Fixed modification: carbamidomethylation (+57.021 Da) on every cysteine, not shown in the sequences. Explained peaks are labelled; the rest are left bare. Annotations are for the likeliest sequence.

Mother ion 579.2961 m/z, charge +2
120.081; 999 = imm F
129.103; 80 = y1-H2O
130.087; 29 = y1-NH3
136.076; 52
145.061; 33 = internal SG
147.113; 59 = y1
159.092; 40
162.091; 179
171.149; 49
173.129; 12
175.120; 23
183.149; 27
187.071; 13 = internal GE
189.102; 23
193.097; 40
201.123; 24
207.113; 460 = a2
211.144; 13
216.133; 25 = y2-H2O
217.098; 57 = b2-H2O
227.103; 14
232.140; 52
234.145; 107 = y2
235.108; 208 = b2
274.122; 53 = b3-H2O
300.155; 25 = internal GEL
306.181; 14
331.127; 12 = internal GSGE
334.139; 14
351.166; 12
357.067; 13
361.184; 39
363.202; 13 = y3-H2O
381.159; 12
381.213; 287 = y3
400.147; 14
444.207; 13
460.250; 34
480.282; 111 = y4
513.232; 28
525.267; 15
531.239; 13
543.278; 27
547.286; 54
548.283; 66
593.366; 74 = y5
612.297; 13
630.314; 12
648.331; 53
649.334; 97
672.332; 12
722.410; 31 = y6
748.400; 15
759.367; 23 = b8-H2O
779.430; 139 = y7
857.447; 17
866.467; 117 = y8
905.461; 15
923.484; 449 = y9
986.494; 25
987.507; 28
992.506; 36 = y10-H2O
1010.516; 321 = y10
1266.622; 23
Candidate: FSGSGELVFSK
Match probability: 0.99
Other possibilities: none in contention
Modifications: none
Molecular formula: C53H80N12O17
Matched intensity: 75%
Backbone bonds with an ion: 10 of 10
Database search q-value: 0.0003
Order taken from the database: none

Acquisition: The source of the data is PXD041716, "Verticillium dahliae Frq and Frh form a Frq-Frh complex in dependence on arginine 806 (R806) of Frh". Origin (species): Verticillium dahliae JR2. The study tests whether the clock proteins Frq and Frh of the plant pathogenic fungus Verticillium dahliae form a complex, and whether this depends on arginine 806 of Frh. GFP pull-downs from strains expressing Frh-GFP or Frh(R806H)-GFP were compared with a wild-type control carrying free GFP, in three biological replicates. The sample: strain: JR2; material: mycelium; medium: simulated xylem medium; time: 2 days; extract: GFP pull-down eluate. For digestion, trypsin was used. Acquired on Q Exactive HF. These are deconvoluted peaks, so an ion of higher charge, the precursor included, can appear at its 1+ m/z.